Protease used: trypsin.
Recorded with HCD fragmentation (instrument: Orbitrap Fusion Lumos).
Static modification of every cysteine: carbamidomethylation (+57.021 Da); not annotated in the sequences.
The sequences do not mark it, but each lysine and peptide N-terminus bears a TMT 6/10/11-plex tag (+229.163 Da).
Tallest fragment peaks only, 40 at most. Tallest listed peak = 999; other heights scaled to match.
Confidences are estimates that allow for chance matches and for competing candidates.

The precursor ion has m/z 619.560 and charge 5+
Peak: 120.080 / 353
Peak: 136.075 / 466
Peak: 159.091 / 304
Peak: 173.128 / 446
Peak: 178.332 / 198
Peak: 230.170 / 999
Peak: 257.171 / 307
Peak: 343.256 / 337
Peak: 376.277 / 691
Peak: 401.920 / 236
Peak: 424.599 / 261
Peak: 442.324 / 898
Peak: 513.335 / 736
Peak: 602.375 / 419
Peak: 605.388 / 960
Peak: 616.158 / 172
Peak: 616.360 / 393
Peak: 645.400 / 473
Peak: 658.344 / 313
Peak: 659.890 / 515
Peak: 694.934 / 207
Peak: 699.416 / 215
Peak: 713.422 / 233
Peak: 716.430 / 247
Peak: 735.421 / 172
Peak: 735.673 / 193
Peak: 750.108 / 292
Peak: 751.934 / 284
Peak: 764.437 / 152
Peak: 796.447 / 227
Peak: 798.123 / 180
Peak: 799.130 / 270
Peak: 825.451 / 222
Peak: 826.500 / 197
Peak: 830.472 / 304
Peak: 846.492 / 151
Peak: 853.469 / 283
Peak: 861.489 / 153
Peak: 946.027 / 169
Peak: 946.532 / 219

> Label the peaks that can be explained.
376.277 [y1 +K] | 513.335 [y2 +H] | 257.171 [y2++] | 699.416 [y3 +W] | 846.492 [y4 +F] | 602.375 [y5++ +K] | 401.920 [y5+++] | 659.890 [y6++ +D] | 716.430 [y7++ +L] | 796.447 [y8++ +C] | 853.469 [y9++ +N] | 764.437 [y12+++ +EKV] | 798.123 [y13+++ +T] | 830.472 [y14+++ +P] | 343.256 [b1 +I] | 442.324 [b2 +V] | 605.388 [b3 +Y] | 645.400 [b7++] | 694.934 [b8++ +V] | 946.027 [b12++] | 750.108 [b13+++ +K] | 799.130 [b14+++ +F] | 616.158 [precursor-NH3^5] | 120.080 [imm(F)] | 136.075 [imm(Y)] | 159.091 [imm(W)] | 230.170 [tag ion] | 616.360 [precursor-NH3^5 iso1] | 946.532 [b12++ iso1]

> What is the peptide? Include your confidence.
IVYPTEKVNCLDKFWHK
ID confidence: 99%